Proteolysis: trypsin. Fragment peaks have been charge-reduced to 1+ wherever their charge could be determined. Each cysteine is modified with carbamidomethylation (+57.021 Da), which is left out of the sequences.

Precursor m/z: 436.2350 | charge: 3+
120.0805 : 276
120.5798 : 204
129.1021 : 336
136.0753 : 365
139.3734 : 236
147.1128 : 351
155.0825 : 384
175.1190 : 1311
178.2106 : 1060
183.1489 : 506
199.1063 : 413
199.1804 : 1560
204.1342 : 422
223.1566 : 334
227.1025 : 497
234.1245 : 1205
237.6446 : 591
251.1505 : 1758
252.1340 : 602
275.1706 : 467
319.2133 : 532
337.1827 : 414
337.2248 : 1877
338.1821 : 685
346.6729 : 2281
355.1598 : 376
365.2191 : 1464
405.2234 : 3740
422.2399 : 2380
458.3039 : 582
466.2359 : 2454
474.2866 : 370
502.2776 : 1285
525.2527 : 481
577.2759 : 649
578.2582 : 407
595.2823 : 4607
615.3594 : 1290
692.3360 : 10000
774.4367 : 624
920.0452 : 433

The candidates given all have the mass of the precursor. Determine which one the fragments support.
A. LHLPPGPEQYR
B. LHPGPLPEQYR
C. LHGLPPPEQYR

The peptide is LHPGPLPEQYR (B). How many b and y ions match? 8 for A, 10 for B and 8 for C.

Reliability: 0.99
Peak identities: Imm-Y 136.0753, int. PG 155.0825, y(1)+ 175.1190, int. PE-CO 199.1063, a(2)+ 223.1566, int. PE 227.1025, b(2)+ 251.1505, int. PGP 252.1340, y(2)+ 338.1821, y(5)++ 346.6729, int. PEQ 355.1598, int. PGPL 365.2191, b(4)+ 405.2234, y(3)+ 466.2359, b(5)+ 502.2776, y(4)-H2O+ 577.2759, y(4)-NH3+ 578.2582, y(4)+ 595.2823, b(6)+ 615.3594, y(5)+ 692.3360